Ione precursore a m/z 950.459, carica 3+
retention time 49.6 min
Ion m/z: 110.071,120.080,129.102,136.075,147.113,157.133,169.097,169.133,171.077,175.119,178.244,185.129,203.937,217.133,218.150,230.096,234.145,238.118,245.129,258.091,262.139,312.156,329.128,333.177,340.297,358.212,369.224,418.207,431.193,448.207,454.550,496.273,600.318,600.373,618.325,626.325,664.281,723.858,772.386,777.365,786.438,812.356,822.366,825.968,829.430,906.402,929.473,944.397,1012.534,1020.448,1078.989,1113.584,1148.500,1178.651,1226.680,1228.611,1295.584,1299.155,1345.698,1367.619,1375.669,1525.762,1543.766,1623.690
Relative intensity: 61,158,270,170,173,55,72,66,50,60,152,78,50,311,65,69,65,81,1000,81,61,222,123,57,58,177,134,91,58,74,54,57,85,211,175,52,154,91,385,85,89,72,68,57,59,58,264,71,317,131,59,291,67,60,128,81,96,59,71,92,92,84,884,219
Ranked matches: {"KAW(+31.99)SIPVDIALPC(+57.02)AFQNELSEDDAK": "favoured, 80%", "something unlisted": "outside chance, 20%"}
Observed mass: 2848.355 Da
Fragment matches:
  120.080 imm F
  129.102 y1-H2O
  147.113 y1
  218.150 y2
  312.156 internal-PVD
  329.128 internal-PC(+57.02)A
  333.177 y3
  418.207 b3
  448.207 y4
  496.273 internal-PVDIA
  600.318 b5-H2O
  618.325 b5
  664.281 y6
  777.365 y7
  812.356 y14++
  906.402 y8
  929.473 b8
  1020.448 y9
  1113.584 b10
  1148.500 y10
  1226.680 b11
  1295.584 y11
  1623.690 y14

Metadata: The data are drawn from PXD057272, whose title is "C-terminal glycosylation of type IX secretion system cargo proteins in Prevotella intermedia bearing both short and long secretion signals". Sampled organism(s): Prevotella intermedia ATCC 25611 = DSM 20706. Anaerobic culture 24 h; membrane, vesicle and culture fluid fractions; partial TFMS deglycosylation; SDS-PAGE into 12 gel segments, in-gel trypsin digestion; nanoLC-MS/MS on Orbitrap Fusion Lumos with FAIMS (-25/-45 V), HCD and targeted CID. Sample details: strain: ATCC 25611; medium: brain-heart infusion and tryptic soy broth with hemin, vitamin K and cysteine; time: 24 h growth. The protease used was trypsin. Instrument: Orbitrap Fusion Lumos.